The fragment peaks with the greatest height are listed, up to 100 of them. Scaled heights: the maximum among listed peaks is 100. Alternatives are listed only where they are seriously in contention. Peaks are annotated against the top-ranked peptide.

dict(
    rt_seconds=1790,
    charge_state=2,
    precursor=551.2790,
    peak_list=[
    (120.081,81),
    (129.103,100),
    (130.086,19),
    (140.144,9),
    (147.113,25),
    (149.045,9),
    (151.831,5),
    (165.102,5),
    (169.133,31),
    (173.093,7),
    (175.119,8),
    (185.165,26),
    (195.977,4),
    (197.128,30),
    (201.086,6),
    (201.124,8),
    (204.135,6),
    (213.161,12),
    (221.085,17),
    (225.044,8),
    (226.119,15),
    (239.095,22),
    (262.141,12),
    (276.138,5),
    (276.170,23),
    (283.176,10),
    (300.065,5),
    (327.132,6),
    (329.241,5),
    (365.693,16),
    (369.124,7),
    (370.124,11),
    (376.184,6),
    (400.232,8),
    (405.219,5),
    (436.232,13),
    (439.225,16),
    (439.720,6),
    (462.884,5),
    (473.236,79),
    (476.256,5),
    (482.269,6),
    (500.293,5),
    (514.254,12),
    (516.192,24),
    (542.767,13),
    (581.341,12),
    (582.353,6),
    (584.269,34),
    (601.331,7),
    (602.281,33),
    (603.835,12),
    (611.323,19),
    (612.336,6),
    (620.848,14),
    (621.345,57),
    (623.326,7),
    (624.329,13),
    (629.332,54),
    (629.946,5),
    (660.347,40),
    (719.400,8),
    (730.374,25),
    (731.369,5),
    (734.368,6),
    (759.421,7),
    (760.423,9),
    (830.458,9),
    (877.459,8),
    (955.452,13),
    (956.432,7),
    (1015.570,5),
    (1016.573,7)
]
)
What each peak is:
  147.113 y1
  262.141 y2
  376.184 y3
  473.236 y4
  602.281 y5
  730.374 y6
  365.693 y6^2
  439.225 y7^2
  500.293 b4
  629.332 b5
  955.452 b8
  129.103 y1-18
  130.086 y1-17
  584.269 y5-18
  611.323 b5-18
  197.128 a2
  542.767 precursor-17^2
  276.170 internal FK
  327.132 internal PND
  120.081 immonium F
Peptide: (pyro)-QLFKEPNDK
Estimated probability: 0.90
Elemental formula: C50H76N12O16
Mass error: -6.1 ppm
Cleavages seen: 7 of 8
Residues the ladder does not order: Q1-L2

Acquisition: Cleavage enzyme: trypsin. MS2 spectra: HCD, acquired on LTQ Orbitrap Elite.